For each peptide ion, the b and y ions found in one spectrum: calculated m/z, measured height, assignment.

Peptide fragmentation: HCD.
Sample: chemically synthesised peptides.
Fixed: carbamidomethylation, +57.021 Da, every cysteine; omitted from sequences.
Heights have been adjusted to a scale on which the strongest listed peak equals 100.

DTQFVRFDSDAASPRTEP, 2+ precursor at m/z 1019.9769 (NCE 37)
962.445(100) "b17++",
962.463(100) "y17++",
828.421(96) "y8+",
1211.533(65) "b10+",
1030.480(53) "y10+",
1009.474(50) "b8+",
345.140(41) "b3+",
1292.575(26) "y12+",
492.209(26) "b4+",
599.315(25) "y5+",
1096.506(18) "b9+",
1440.639(18) "b13+",
1145.507(17) "y11+",
116.071(15) "y1+",
894.447(15) "b7+",
847.400(14) "b15++",
747.378(13) "b6+",
686.347(13) "y6+",
1353.607(12) "b12+",
1282.570(11) "b11+",
217.082(10) "b2+",
847.910(10) "y15++",
757.384(8) "y7+",
502.262(7) "y4+",
591.277(6) "b5+",
943.448(5) "y9+",
897.924(4) "b16++",
641.789(3) "b11++",
606.270(3) "b10++",
911.940(3) "y16++",
774.376(2) "y14++"

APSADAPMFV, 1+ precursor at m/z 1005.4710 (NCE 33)
442.193(100) "b5+",
493.248(82) "y4+",
265.155(60) "y2+",
513.230(50) "b6+",
256.129(40) "b3+",
396.195(28) "y3+",
169.097(24) "b2+",
564.285(13) "y5+",
610.283(11) "b7+",
327.166(10) "b4+",
741.324(9) "b8+",
888.392(6) "b9+",
934.434(4) "y9+"

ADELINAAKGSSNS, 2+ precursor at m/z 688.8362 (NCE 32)
316.114(100) "b3+",
835.390(57) "y9+",
429.198(54) "b4+",
187.071(48) "b2+",
948.474(28) "y10+",
650.310(28) "y7+",
579.273(27) "y6+",
721.348(19) "y8+",
1061.559(6) "y11+",
542.282(6) "b5+",
220.093(5) "y2+",
727.362(4) "b7+",
451.178(3) "y5+",
656.325(2) "b6+",
1070.548(2) "b11+",
307.125(2) "y3+",
798.399(2) "b8+",
106.050(1) "y1+",
1157.580(1) "b12+",
983.516(1) "b10+",
1190.601(1) "y12+"

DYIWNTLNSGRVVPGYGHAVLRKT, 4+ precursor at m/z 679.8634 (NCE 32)
279.098(100) "b2+",
775.757(68) "y21+++",
713.731(58) "y20+++",
599.838(41) "y11++",
675.717(25) "y19+++",
687.451(22) "y6+",
392.182(19) "b3+",
906.005(18) "y17++",
412.759(18) "y7++",
1013.071(15) "y19++",
962.547(14) "y18++",
616.414(14) "y5+",
1070.093(12) "y20++",
642.034(11) "y18+++",
441.269(10) "y8++",
813.452(10) "y22+++",
1198.669(9) "y11+",
517.346(6) "y4+",
848.984(6) "y16++",
604.339(6) "y17+++",
881.532(6) "y8+",
824.510(4) "y7+",
522.801(4) "y9++",
805.468(3) "y15++",
578.261(3) "b4+",
404.262(3) "y3+",
1101.616(2) "y10+",
649.372(2) "y12++",
248.160(2) "y2+",
566.325(2) "y16+++",
551.312(1) "y10++",
1163.132(1) "y21++",
120.066(1) "y1+",
1044.595(1) "y9+",
400.228(1) "y11+++",
537.314(1) "y15+++",
692.304(1) "b5+"

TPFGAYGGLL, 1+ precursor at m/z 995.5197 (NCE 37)
403.198(100) "b4+",
474.235(54) "b5+",
199.108(41) "b2+",
346.176(30) "b3+",
245.186(9) "y2+",
132.102(4) "y1+",
751.341(4) "b8+",
637.298(4) "b6+",
894.472(3) "y9+",
359.229(2) "y4+",
522.292(2) "y5+"